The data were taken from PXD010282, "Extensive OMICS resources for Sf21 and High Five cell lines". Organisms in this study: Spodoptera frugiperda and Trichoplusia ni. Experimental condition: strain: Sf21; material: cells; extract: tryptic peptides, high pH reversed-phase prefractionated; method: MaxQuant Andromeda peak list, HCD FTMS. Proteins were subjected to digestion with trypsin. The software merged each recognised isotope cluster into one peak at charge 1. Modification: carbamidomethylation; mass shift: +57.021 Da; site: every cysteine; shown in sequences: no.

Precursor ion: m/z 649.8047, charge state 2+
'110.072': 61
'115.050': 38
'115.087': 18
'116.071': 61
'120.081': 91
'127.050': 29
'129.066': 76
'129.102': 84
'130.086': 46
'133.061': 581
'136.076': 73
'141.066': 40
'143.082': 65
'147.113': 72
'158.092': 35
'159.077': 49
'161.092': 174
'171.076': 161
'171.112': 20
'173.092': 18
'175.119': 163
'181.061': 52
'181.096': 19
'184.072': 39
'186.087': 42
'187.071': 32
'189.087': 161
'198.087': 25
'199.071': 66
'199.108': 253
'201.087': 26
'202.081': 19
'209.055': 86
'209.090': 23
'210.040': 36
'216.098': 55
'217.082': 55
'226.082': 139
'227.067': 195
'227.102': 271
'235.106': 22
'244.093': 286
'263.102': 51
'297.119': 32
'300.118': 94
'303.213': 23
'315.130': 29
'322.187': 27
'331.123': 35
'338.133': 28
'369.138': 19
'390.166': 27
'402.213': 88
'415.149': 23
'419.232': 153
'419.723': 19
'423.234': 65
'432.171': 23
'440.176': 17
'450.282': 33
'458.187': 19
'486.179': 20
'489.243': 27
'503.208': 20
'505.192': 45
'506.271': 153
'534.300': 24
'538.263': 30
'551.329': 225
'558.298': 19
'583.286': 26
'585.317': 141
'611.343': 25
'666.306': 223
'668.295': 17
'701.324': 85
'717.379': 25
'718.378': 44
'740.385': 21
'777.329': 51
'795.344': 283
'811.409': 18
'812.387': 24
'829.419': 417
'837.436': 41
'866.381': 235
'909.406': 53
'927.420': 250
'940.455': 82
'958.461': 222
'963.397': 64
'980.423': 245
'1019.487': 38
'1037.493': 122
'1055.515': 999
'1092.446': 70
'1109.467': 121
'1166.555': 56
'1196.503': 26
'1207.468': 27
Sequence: DQPEYDTFRK (prob. 0.99)
Calculated monoisotopic mass: 1297.5939 Da | Intensity explained: 35% | Bond coverage: 7 of 9 | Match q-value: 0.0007 | Neutral mass: 1297.595 Da | Order not shown by the fragments: D1-Q2, Y5-D6
Peaks accounted for: 147.113 [y1] | 303.213 [y2] | 450.282 [y3] | 551.329 [y4] | 829.419 [y6] | 958.461 [y7] | 1055.515 [y8] | 244.093 [b2] | 129.102 [y1-H2O] | 130.086 [y1-NH3] | 534.300 [y4-NH3] | 811.409 [y6-H2O] | 812.387 [y6-NH3] | 940.455 [y7-H2O] | 1166.555 [y9-NH3] | 583.286 [y9-H2O^2] | 226.082 [b2-H2O] | 227.067 [b2-NH3] | 216.098 [a2] | 390.166 [PEY internal] | 505.192 [PEYD internal] | 120.081 [Imm-F] | 136.076 [Imm-Y]